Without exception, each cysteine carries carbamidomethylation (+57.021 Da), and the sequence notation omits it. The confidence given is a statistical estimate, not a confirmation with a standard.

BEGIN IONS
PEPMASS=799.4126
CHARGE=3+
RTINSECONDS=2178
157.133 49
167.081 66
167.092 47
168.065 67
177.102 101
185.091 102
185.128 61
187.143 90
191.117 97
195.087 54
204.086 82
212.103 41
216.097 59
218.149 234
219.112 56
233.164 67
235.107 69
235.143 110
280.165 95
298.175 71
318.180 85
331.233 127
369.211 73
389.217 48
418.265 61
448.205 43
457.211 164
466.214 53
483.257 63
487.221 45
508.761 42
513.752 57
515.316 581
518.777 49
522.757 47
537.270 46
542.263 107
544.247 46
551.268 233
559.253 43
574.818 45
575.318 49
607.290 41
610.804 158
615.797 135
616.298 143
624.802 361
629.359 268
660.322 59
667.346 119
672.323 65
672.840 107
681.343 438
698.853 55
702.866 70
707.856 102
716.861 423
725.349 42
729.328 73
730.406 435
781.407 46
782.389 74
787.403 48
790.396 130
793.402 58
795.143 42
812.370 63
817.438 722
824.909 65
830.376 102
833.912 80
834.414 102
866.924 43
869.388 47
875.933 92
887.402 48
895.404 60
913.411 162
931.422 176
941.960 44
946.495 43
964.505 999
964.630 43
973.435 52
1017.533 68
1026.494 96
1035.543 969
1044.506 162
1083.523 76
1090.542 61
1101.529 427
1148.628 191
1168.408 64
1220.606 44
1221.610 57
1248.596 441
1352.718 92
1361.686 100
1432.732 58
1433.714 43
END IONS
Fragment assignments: 218.149 = y2 +AK; 331.233 = y3 +L; 418.265 = y4 +S; 515.316 = y5 +P; 629.359 = y6 +N; 730.406 = y7 +T; 817.438 = y8 +S; 964.505 = y9 +F; 1035.543 = y10 +A; 1148.628 = y11 +I; 574.818 = y11^2+; 1352.718 = y13 +GF; 544.247 = b5; 729.328 = b7 +QG; 830.376 = b8 +T; 931.422 = b9 +T; 466.214 = b9^2+; 1044.506 = b10 +I; 522.757 = b10^2+; 1101.529 = b11 +G; 551.268 = b11^2+; 1248.596 = b12 +F; 624.802 = b12^2+; 1361.686 = b13 +I; 681.343 = b13^2+; 716.861 = b14^2+ +A; 790.396 = b15^2+ +F; 833.912 = b16^2+ +S; 946.495 = y9-18; 1017.533 = y10-18; 812.370 = b8-18; 913.411 = b9-18; 1026.494 = b10-18; 513.752 = b10-18^2+; 1083.523 = b11-18; 542.263 = b11-18^2+; 615.797 = b12-18^2+; 707.856 = b14-18^2+; 824.909 = b16-18^2+; 235.143 = a2; 1220.606 = a12; 793.402 = prec-18^3+; 157.133 = internal IA-28; 167.081 = internal PS-18; 167.092 = internal GH-28; 185.091 = internal PS; 185.128 = internal IA; 191.117 = internal AF-28; 195.087 = internal GH; 212.103 = internal NP; 216.097 = internal SQ; 219.112 = internal AF; 235.107 = internal FS; 280.165 = internal PSL-18; 298.175 = internal PSL; 318.180 = internal IGF; 369.211 = internal PSLA; 389.217 = internal GFIA; 575.318 = y11^2+ isotope; 616.298 = b12-18^2+ isotope; 834.414 = b16^2+ isotope; 1221.610 = a12 isotope
Candidate sequences:
1. YVGHSQGTTIGFIAFSTNPSLAK (99%)
Modified residues: none
Monoisotopic mass: 2395.2172 Da
Precursor error: -0.5 ppm
Termini: one end was not made by the enzyme

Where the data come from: The proteins underwent trypsin digestion. Fragmentation type: HCD.